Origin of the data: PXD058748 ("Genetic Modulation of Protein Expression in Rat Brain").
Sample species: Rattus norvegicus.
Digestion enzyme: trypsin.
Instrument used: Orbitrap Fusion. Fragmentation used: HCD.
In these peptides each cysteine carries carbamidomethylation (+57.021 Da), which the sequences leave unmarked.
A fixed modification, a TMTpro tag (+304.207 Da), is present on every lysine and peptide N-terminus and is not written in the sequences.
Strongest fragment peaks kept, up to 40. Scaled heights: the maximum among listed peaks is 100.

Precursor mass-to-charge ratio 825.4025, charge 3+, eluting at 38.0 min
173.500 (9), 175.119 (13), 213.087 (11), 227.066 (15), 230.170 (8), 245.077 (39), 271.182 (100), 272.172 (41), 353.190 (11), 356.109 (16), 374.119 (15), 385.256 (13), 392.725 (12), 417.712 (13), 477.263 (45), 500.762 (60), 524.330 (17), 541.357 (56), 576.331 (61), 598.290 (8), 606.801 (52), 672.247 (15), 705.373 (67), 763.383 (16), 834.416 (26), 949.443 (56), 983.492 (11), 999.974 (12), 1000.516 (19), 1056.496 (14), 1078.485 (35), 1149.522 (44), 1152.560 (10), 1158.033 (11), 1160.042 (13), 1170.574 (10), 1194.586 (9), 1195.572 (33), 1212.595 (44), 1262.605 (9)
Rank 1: GDVEEDEAIPDSEQDIRPR [secure]
Modifications: only the fixed ones
Mass error: -1.5 ppm
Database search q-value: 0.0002
Protein match: Transportin-1 (Tnpo1, F1LQP9)
Residues: 306-324
Observed mass: 2473.186 Da
Order taken from the database: G1-D2, P10-D11, S12-E13, Q14-D15, I16-R17
Fragment annotation: 175.119 (y1), 213.087 (int. PD), 227.066 (int. ED-H2O), 245.077 (int. ED), 271.182 (y4^2), 272.172 (y2), 356.109 (int. EED-H2O), 374.119 (int. EED), 392.725 (y6^2), 477.263 (b2), 500.762 (y8^2), 524.330 (y4-NH3), 541.357 (y4), 576.331 (b3), 598.290 (y10-NH3^2), 606.801 (y10^2), 672.247 (int. PDSEQD), 705.373 (b4), 763.383 (y13^2), 834.416 (b5), 949.443 (b6), 983.492 (y8-NH3), 1000.516 (y8), 1078.485 (b7), 1149.522 (b8), 1194.586 (y10-H2O), 1195.572 (y10-NH3), 1212.595 (y10), 1262.605 (b9)